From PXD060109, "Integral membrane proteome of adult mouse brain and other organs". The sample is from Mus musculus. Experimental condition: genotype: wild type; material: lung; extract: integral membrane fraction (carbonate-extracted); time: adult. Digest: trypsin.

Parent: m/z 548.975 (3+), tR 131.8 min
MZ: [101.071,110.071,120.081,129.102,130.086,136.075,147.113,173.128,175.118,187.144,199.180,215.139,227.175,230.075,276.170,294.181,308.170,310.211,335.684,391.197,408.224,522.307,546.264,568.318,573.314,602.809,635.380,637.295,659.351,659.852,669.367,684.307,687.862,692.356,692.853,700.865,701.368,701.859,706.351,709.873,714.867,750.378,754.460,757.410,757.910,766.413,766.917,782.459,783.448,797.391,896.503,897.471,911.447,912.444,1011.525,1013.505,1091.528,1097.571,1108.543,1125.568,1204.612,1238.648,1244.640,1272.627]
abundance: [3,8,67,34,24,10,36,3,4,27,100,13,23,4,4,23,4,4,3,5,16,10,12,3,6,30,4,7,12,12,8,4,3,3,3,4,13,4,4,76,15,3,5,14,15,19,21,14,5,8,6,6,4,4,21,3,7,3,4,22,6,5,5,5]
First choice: LLTIIH[Carbamidomethyl]FINDNFK (0.75); or none of these (0.25)
Observed mass: 1643.903 Da
Peak identities: 199.180: a2, 709.873: y11++, 120.081: F immonium, 147.113: y1, 129.102: y1-H2O, 602.809: y9++, 187.144: int. LT-CO, 130.086: y1-NH3, 227.175: b2, 294.181: y2, 766.917: y12++ iso1, 766.413: y12++, 408.224: y3, 757.910: y12-NH3++, 757.410: y12-H2O++, 701.368: y11-NH3++, 215.139: int. LT, 659.852: y10++ iso1, 659.351: y10++, 546.264: y8++, 522.307: int. TIIH[Carbamidomethyl], 110.071: H immonium, 1091.528: y8, 637.295: y5, 1204.612: y9, 391.197: y3-NH3, 308.170: int. IH[Carbamidomethyl], 276.170: y2-H2O, 230.075: int. ND, 700.865: y11-H2O++, 310.211: b3-H2O, 750.378: y6